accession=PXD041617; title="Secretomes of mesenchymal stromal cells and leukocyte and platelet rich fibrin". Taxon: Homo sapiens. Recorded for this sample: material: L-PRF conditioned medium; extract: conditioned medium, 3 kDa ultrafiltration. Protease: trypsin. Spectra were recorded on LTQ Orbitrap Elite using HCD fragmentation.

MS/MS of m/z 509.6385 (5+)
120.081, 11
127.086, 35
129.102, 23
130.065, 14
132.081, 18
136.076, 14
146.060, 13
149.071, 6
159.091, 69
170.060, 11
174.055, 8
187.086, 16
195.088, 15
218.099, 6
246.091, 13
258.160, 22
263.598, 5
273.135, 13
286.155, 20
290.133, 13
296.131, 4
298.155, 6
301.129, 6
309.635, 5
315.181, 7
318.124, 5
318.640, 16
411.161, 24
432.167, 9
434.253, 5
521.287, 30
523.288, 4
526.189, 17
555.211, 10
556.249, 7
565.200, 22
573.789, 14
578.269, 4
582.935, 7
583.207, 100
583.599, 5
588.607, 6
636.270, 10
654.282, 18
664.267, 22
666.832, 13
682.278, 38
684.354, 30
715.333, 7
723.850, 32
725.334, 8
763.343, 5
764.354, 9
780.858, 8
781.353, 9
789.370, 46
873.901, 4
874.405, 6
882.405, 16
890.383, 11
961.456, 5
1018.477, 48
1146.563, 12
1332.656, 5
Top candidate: HGTDDGVVWMNWKGSW[Trp->Kynurenin]YSMRK - very likely, 90%
Modified residues: oxidation to kynurenine on W16 | Elemental formula: C113H162N32O32S2 | Theoretical neutral mass: 2543.1474 Da | Precursor error: +3.4 ppm | Share of listed intensity explained: 77% | Protein match: Fibrinogen beta chain (FGB, P02675) | Location: 459-479 | Species: Homo sapiens
Peak assignments: 583.207 -> b6+ | 159.091 -> imm W | 1018.477 -> y8+ | 789.370 -> y12++ | 682.278 -> b7+ | 723.850 -> y11++ | 684.354 -> y5+ | 521.287 -> y4+ | 411.161 -> b4+ | 129.102 -> y1-H2O+ | 565.200 -> b6-H2O+ | 664.267 -> b7-H2O+ | 258.160 -> int. VW-CO | 286.155 -> int. VW | 654.282 -> a7+ | 526.189 -> b5+ | 882.405 -> y13++ | 195.088 -> b2+ | 136.076 -> imm Y | 573.789 -> y9++ | 246.091 -> int. MN | 666.832 -> y10++ | 273.135 -> int. NW-CO | 290.133 -> int. WM-CO | 1146.563 -> y9+ | 555.211 -> a6+ | 432.167 -> int. WMN | 781.353 -> b8+ | 780.858 -> y12-NH3++ | 715.333 -> y11-NH3++ | 315.181 -> int. WK | 588.607 -> y13+++ | 301.129 -> int. NW | 874.405 -> y13-NH3++ 13C | 961.456 -> y7+ | 763.343 -> b8-H2O+ | 318.124 -> int. WM | 263.598 -> b5++ | 434.253 -> y3+ | 1332.656 -> y10+ | 873.901 -> y13-NH3++ | 296.131 -> b3+